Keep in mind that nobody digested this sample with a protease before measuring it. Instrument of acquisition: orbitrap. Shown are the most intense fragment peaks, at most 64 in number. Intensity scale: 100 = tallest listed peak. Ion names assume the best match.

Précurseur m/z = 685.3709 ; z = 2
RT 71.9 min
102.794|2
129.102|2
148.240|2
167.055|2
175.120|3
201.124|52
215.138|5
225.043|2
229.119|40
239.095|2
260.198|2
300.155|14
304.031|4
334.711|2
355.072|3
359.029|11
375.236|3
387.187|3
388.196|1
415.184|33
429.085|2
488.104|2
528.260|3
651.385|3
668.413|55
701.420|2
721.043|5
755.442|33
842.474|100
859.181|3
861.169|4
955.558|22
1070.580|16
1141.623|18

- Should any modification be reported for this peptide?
  No.

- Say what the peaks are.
  y1 +R at 175.120, y3 +LS at 375.236, y6 +PPV at 668.413, y6++ at 334.711, y7 +S at 755.442, y8 +S at 842.474, y9 +I at 955.558, y10 +D at 1070.580, y11 +A at 1141.623, b2 +DI at 229.119, b3 +A at 300.155, b4 +D at 415.184, y6-NH3 at 651.385, a2 at 201.124, a4 at 387.187

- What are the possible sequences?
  {"DIADISSPPVLSR": "very strong, 99%"}